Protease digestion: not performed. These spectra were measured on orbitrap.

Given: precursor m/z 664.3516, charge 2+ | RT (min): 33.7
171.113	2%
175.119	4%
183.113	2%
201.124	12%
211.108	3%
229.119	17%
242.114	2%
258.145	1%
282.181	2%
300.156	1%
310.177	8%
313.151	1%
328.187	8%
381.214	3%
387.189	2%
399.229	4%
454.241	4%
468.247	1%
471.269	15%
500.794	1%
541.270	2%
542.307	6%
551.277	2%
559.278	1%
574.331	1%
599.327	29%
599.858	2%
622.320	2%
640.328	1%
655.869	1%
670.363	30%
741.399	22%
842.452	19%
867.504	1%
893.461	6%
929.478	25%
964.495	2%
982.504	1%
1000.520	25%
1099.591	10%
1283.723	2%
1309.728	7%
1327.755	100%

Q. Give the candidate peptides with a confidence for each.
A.
1. EVVASTAAGAPAQR, 0.99

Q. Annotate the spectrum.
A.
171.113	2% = int. VA
175.119	4% = y(1)
183.113	2% = n/a
201.124	12% = a(2)
211.108	3% = b(2)-H2O
229.119	17% = b(2)
242.114	2% = n/a
258.145	1% = int. VAS
282.181	2% = n/a
300.156	1% = n/a
310.177	8% = b(3)-H2O
313.151	1% = n/a
328.187	8% = b(3)
381.214	3% = b(4)-H2O
387.189	2% = n/a
399.229	4% = b(4)
454.241	4% = y(4)-NH3
468.247	1% = b(5)-H2O
471.269	15% = y(4)
500.794	1% = n/a
541.270	2% = n/a
542.307	6% = y(5)
551.277	2% = n/a
559.278	1% = n/a
574.331	1% = n/a
599.327	29% = y(6)
599.858	2% = n/a
622.320	2% = n/a
640.328	1% = b(7)-H2O
655.869	1% = n/a
670.363	30% = y(7)
741.399	22% = y(8)
842.452	19% = y(9)
867.504	1% = n/a
893.461	6% = n/a
929.478	25% = y(10)
964.495	2% = n/a
982.504	1% = y(11)-H2O
1000.520	25% = y(11)
1099.591	10% = y(12)
1283.723	2% = n/a
1309.728	7% = n/a
1327.755	100% = n/a

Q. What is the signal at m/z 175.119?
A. mz=175.119; ion=y(1); description=the last residue (R), charge 1+

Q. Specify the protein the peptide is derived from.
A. KN motif and ankyrin repeat domain-containing protein 2 (KANK2, Q63ZY3), residues 340 to 353.